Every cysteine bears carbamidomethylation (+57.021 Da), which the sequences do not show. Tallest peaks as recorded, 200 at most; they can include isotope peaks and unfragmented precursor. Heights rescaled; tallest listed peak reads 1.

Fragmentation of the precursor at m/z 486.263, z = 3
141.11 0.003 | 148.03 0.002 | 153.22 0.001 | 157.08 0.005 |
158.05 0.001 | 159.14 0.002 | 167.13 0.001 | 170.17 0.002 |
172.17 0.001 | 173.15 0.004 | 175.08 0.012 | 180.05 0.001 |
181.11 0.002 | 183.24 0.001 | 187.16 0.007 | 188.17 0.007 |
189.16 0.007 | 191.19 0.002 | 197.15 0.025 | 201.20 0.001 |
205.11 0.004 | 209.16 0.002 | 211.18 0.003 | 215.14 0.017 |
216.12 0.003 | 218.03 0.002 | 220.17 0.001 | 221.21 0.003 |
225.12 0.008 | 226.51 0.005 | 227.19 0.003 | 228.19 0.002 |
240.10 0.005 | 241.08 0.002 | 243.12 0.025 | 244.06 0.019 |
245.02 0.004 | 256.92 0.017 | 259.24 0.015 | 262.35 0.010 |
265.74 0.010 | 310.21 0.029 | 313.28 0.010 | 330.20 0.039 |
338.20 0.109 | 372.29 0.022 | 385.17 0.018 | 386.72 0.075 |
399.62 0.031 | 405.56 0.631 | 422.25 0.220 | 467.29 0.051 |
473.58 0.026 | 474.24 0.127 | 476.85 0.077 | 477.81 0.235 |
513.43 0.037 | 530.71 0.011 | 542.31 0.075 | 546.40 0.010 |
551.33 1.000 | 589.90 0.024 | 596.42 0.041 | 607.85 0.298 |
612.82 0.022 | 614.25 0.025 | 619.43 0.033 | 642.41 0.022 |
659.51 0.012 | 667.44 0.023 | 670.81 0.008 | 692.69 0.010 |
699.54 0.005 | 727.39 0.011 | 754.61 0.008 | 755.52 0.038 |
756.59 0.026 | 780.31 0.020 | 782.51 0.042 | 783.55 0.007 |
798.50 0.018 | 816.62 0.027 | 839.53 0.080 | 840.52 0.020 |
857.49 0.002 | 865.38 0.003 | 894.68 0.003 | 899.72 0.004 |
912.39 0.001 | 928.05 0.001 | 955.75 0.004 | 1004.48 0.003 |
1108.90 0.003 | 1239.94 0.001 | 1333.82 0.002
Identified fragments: b2 (243.12) | y5^2 (330.20) | b3-18 (338.20) | y6^2 (386.72) | y10^3 (405.56) | y7^2 (422.25) | b4-18 (467.29) | y8-18^2 (477.81) | y4-17 (513.43) | y9-18^2 (542.31) | y9^2 (551.33) | b5-18 (596.42) | y10^2 (607.85) | b5 (614.25) | b6-18 (667.44)
Plausible peptides:
1. EIIEEALEQARR | 99%
Modifications: none
Intensity explained: 73%
Bond coverage: 5 of 11
Neutral mass: 1455.767 Da
Order taken from the database: E1-I2, E8-R12

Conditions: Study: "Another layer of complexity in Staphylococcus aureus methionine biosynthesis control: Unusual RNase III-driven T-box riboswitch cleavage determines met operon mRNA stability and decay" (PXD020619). This one is from Staphylococcus aureus subsp. aureus str. Newman. The sample: strain: Newman; material: cells; medium: chemically defined medium without methionine; treatment: methionine addition after methionine deprivation; dose: 10 mM methionine. Protein cleavage by trypsin. Fragment m/z values are accurate only to about 0.5.